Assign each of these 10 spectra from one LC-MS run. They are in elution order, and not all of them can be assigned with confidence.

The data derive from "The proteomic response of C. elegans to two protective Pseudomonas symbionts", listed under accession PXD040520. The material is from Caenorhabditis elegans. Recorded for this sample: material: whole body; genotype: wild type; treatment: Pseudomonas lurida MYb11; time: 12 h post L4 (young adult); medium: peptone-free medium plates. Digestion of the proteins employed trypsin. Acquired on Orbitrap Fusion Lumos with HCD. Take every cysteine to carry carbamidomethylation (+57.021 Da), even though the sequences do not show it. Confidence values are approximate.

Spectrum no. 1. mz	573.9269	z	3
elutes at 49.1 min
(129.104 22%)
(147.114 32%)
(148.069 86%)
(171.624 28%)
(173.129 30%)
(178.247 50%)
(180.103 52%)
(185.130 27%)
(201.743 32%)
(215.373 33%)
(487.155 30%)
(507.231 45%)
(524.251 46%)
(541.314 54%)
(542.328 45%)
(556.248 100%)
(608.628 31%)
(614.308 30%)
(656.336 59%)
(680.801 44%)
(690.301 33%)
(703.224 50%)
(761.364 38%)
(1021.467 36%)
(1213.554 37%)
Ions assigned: 147.11 is y1 | 541.31 is y5 | 656.34 is y6 | 1213.55 is y11 | 680.80 is y12++ | 507.23 is b4 | 129.10 is y1-H2O
Sequence: LM(ox)VM(ox)ADQDQDGSHIK 0.90
Mods: oxidation on M2 and oxidation on M4; Mass error: -0.9 ppm; Share of listed intensity explained: 27%; Backbone bonds with an ion: 5 of 14

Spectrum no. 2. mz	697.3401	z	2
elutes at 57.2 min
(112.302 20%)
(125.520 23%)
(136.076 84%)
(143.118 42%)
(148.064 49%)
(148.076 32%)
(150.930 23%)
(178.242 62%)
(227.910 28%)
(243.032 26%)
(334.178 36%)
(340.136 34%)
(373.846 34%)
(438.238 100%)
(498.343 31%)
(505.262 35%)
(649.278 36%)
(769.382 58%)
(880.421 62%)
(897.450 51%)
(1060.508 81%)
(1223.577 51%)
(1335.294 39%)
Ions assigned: 769.38 is y7 | 897.45 is y8 | 1060.51 is y9 | 1223.58 is y10 | 334.18 is b3 | 880.42 is y8-NH3 | 143.12 is a2 | 136.08 is imm(Y)
Sequence: GIYYQAEVHGEK 0.90
Mods: none; Mass error: -1.2 ppm; Share of listed intensity explained: 45%; Backbone bonds with an ion: 4 of 11

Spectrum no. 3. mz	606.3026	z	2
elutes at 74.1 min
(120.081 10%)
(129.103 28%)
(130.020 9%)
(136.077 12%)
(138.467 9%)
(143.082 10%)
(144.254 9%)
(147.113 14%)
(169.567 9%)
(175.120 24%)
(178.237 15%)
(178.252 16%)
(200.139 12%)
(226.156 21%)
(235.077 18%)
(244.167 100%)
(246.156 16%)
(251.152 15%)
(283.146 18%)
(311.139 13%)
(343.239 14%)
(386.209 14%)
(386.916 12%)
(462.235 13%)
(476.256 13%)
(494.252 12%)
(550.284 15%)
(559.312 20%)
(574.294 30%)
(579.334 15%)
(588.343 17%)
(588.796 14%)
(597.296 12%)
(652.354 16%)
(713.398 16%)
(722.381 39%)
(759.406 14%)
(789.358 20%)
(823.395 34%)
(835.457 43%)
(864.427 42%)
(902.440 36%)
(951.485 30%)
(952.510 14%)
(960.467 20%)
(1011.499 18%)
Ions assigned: 147.11 is y1 | 244.17 is y2 | 343.24 is y3 | 559.31 is y5 | 722.38 is y6 | 835.46 is y7 | 143.08 is b2 | 129.10 is y1-H2O | 226.16 is y2-H2O | 597.30 is precursor-H2O++ | 136.08 is imm(Y)
Sequence: AASM(ox)LYSEVPK 0.99
Mods: oxidation on M4; Mass error: +0.2 ppm; Share of listed intensity explained: 34%; Backbone bonds with an ion: 7 of 10

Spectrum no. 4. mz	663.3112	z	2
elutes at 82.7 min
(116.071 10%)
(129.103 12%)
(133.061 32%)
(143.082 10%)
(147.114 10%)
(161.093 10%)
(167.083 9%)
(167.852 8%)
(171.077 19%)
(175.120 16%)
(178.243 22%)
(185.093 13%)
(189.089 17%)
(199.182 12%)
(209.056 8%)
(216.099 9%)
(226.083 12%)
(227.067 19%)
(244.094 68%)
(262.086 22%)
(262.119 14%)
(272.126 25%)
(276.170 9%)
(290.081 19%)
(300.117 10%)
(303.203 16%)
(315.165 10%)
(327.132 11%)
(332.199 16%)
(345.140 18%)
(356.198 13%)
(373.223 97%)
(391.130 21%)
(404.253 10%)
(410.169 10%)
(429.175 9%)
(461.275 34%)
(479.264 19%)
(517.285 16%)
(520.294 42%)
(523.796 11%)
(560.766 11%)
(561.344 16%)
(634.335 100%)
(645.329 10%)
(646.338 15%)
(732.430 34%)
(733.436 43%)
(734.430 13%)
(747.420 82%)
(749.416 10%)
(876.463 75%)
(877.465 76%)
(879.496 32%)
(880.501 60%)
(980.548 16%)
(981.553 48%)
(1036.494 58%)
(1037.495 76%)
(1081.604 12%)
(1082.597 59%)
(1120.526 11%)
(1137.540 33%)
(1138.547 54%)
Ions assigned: 175.12 is y1 | 276.17 is y2 | 373.22 is y3 | 520.29 is y4 | 634.34 is y5 | 747.42 is y6 | 876.46 is y7 | 1036.49 is y8 | 1137.54 is y9 | 189.09 is b2 | 356.20 is y3-NH3 | 1120.53 is y9-NH3 | 560.77 is y9-NH3++ | 171.08 is b2-H2O | 272.13 is b3-H2O | 161.09 is a2 | 391.13 is int TCE | 877.47 is y7 isotope
Sequence: STTCEINFPTR 0.99
Mods: only the fixed ones; Mass error: -0.2 ppm; Share of listed intensity explained: 42%; Backbone bonds with an ion: 9 of 10

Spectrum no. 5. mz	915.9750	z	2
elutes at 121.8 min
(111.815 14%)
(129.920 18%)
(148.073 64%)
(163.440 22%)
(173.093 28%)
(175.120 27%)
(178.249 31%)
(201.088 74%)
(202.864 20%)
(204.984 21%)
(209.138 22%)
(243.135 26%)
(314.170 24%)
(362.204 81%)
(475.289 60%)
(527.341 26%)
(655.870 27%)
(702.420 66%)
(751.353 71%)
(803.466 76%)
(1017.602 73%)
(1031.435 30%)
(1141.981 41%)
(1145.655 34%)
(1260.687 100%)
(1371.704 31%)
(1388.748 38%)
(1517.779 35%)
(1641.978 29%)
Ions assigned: 362.20 is y3 | 475.29 is y4 | 702.42 is y6 | 803.47 is y7 | 1017.60 is y9 | 1145.66 is y10 | 1260.69 is y11 | 1388.75 is y12 | 1517.78 is y13 | 201.09 is b2 | 314.17 is b3 | 1371.70 is y12-NH3 | 173.09 is a2 | 243.14 is int IE
Sequence: EAIEQDQTLTNLLSQK 0.99
Mods: none; Mass error: -0.9 ppm; Share of listed intensity explained: 62%; Backbone bonds with an ion: 10 of 15

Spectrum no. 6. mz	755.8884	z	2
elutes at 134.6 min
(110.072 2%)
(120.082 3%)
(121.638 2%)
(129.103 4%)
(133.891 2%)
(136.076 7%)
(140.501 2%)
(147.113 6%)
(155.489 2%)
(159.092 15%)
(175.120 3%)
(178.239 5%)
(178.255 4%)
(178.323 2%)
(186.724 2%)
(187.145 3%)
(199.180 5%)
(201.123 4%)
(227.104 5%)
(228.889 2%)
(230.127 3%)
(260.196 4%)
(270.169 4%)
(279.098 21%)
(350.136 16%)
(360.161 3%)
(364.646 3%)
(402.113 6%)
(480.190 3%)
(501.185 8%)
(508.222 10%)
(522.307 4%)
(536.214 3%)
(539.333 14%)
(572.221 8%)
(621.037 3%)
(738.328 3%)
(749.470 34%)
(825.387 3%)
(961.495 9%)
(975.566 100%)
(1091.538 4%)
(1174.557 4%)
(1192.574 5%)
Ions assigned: 175.12 is y1 | 539.33 is y5 | 749.47 is y7 | 975.57 is y9 | 279.10 is b2 | 350.14 is b3 | 536.21 is b4 | 522.31 is y5-NH3 | 508.22 is a4 | 227.10 is int PE | 136.08 is imm(Y) | 159.09 is imm(W)
Sequence: YDAWPEPLPPLGR 0.99
Mods: none; Mass error: +0.4 ppm; Share of listed intensity explained: 65%; Backbone bonds with an ion: 6 of 12

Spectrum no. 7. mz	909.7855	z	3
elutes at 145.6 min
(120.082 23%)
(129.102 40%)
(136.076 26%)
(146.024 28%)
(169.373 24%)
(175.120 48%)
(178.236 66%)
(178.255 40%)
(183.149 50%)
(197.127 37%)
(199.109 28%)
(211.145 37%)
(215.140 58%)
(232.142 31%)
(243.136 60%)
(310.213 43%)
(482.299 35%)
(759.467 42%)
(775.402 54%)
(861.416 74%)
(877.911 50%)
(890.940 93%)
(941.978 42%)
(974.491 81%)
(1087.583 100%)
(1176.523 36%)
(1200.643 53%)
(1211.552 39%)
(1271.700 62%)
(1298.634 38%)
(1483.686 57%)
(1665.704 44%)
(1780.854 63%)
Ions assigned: 175.12 is y1 | 1298.63 is y10 | 1483.69 is y12 | 1780.85 is y15 | 890.94 is y15++ | 243.14 is b2 | 215.14 is a2 | 310.21 is int PIV | 120.08 is imm(F) | 136.08 is imm(Y)
Sequence: ELMPIVYTPTVGQACQHFGFIYR 0.60

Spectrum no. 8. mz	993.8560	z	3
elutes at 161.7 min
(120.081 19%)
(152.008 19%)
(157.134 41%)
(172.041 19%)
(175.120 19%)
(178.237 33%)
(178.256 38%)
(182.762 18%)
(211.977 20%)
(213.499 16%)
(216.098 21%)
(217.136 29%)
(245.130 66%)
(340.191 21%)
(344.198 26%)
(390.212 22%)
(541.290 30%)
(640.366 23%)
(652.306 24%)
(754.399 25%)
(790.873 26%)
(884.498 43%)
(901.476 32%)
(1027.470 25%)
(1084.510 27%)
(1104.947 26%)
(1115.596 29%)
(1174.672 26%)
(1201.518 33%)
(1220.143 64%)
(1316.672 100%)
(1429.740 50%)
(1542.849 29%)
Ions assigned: 175.12 is y1 | 390.21 is y3 | 640.37 is y5 | 754.40 is y6 | 901.48 is y7 | 1115.60 is y9 | 1316.67 is y11 | 1429.74 is y12 | 1542.85 is y13 | 1220.14 is y21++ | 157.13 is a2 | 216.10 is int NT | 340.19 is int PIE | 120.08 is imm(F)
Sequence: AIENLPIENESVQLISNTLFNHLTNR 0.90
Mods: none; Mass error: +0.0 ppm; Share of listed intensity explained: 48%; Backbone bonds with an ion: 10 of 25

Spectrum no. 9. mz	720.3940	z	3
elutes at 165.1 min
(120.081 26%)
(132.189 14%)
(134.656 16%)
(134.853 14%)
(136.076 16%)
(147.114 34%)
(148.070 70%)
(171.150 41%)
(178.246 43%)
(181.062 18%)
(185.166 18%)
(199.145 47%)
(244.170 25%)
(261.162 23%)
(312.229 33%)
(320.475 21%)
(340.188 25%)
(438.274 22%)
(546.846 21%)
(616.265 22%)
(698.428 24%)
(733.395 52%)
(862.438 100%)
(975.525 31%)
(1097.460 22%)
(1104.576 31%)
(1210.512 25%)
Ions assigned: 147.11 is y1 | 733.40 is y6 | 862.44 is y7 | 975.53 is y8 | 1104.58 is y9 | 199.15 is b2 | 312.23 is b3 | 698.43 is b7-H2O | 171.15 is a2 | 261.16 is int LF | 340.19 is int PLE | 120.08 is imm(F)
Sequence: VVLFIGSPLEEIEMNELVK 0.90
Mods: none; Mass error: +0.3 ppm; Share of listed intensity explained: 56%; Backbone bonds with an ion: 7 of 18

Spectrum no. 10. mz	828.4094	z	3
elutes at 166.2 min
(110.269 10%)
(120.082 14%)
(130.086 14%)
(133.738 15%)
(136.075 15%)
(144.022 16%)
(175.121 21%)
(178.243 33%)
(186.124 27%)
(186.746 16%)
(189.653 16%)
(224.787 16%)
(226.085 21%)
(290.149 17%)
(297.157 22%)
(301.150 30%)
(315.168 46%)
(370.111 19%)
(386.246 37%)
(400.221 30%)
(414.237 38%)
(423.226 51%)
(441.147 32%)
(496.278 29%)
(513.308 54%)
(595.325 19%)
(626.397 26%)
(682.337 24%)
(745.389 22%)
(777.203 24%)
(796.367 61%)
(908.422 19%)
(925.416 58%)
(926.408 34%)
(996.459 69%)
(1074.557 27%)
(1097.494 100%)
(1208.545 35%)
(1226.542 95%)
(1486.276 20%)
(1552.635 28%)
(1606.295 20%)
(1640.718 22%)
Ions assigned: 423.23 is y3 | 682.34 is y5 | 796.37 is y6 | 925.42 is y7 | 996.46 is y8 | 1097.49 is y9 | 1226.54 is y10 | 315.17 is b3 | 414.24 is b4 | 513.31 is b5 | 626.40 is b6 | 130.09 is y1-NH3 | 1208.55 is y10-H2O | 297.16 is b3-H2O | 496.28 is b5-NH3 | 290.15 is int AFA | 301.15 is int SNV | 400.22 is int SNVV | 120.08 is imm(F)
Sequence: LSNVVIAFAENVETAENCVFEK 0.90
Mods: only the fixed ones; Mass error: +0.6 ppm; Share of listed intensity explained: 61%; Backbone bonds with an ion: 11 of 21